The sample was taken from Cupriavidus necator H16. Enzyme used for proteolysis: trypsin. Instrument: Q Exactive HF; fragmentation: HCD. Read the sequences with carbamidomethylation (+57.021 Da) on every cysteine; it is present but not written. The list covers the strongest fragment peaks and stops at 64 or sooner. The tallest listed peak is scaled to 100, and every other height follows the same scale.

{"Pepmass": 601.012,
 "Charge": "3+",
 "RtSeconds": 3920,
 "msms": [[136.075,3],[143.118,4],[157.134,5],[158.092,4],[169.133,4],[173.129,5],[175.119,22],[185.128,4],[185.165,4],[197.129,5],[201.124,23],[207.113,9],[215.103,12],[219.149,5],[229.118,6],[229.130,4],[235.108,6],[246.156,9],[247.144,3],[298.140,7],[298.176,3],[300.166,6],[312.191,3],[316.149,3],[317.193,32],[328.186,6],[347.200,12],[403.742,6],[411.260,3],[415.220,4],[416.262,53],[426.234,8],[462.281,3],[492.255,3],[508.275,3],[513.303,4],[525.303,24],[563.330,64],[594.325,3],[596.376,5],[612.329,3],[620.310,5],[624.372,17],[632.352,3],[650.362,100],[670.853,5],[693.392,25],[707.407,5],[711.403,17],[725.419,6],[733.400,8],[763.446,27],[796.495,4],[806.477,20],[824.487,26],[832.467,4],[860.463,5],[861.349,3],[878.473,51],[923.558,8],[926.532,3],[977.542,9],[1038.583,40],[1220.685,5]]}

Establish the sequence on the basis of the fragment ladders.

The precursor m/z of 601.012 at charge 3+ translates to a neutral mass of 1800.014 Da.

y ladder (C-terminus first), start = water + proton (19.018):
y1 175.119: +156.101 = R
y2 246.156: +71.037 = A
y3 317.193: +71.037 = A
y4 416.262: +99.069 = V
y5 563.330: +147.068 = F
y6 650.362: +87.032 = S
y7 763.446: +113.084 = L/I
y8 878.473: +115.027 = D
y9 977.542: +99.069 = V
The whole peptide (MH+) lies 823.48 above the last y ion, matching a gap, not read here

b ions: N-terminus first, starting mass one proton (1.007):
b2 197.129: +196.122 = possibly P + V
b3 298.176: +101.047 = T
b4 411.260: +113.084 = L/I
b5 525.303: +114.043 = N
b6 624.372: +99.069 = V
b7 711.403: +87.031 = S
b8 824.487: +113.084 = L/I
b9 923.558: +99.071 = V
b10 1038.583: +115.025 = D

Putting the steps together: [gap 196.122]TLNVSLVDLSFVAAR. This is not a full sequence. Each L may be isoleucine.

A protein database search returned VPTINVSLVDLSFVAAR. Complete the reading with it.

- VP: calculated 196.121, observed 196.122
Whole peptide: calculated 1800.015 Da, measured 1800.014.

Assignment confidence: 99%
Fragment matches: 158.09 y1-NH3, 169.13 a2, 173.13 SL-CO internal, 175.12 y1, 197.13 b2, 201.12 SL internal, 207.11 SF-CO internal, 215.10 VD internal, 219.15 FV-CO internal, 229.12 DL internal, 229.13 y2-NH3, 235.11 SF internal, 246.16 y2, 247.14 FV internal, 298.14 DLS-H2O internal, 298.18 b3, 300.17 y3-NH3, 312.19 PTI internal, 316.15 DLS internal, 317.19 y3, 328.19 LVD internal, 411.26 b4, 415.22 SLVD internal, 416.26 y4, 426.23 PTIN internal, 508.28 b5-NH3, 525.30 b5, 563.33 y5, 596.38 a6, 624.37 b6, 632.35 y6-H2O, 650.36 y6, 693.39 b7-H2O, 711.40 b7, 763.45 y7, 796.50 a8, 806.48 b8-H2O, 824.49 b8, 860.46 y8-H2O, 878.47 y8, 923.56 b9, 977.54 y9, 1038.58 b10, 1220.69 b12-H2O